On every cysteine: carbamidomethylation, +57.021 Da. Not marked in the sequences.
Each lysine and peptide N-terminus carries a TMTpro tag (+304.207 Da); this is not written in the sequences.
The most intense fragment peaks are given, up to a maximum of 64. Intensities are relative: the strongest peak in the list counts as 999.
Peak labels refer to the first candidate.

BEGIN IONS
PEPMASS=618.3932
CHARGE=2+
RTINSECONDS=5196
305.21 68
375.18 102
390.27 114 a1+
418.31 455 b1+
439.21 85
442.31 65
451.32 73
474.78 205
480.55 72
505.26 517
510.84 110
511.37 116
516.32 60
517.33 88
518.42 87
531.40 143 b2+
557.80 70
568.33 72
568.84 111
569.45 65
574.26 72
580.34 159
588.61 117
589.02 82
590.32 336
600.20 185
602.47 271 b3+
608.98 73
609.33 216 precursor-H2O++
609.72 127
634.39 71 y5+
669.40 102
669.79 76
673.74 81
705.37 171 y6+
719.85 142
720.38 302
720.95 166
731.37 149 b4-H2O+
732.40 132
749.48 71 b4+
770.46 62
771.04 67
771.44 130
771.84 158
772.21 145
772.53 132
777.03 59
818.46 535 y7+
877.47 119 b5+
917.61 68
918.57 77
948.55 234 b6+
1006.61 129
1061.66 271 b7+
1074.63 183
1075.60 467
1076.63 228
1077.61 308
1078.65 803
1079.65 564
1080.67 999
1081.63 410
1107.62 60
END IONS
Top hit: ILAFQALR (99%)
Calculated monoisotopic mass: 1234.7722 Da; Precursor mass error: -0.3 ppm; Share of listed intensity explained: 24%; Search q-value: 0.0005; Precursor neutral mass: 1234.772 Da; Order taken from the database: none

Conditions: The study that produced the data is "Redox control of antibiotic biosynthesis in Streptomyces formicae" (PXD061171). Taxonomy: Streptomyces formicae. The sample: material: whole-cell biomass; medium: SFM agar; time: 5 days growth. Peptides were produced with trypsin as the protease. Instrument = Orbitrap Eclipse; fragmentation = CID. MS2 resolution: low (0.5 m/z tolerance).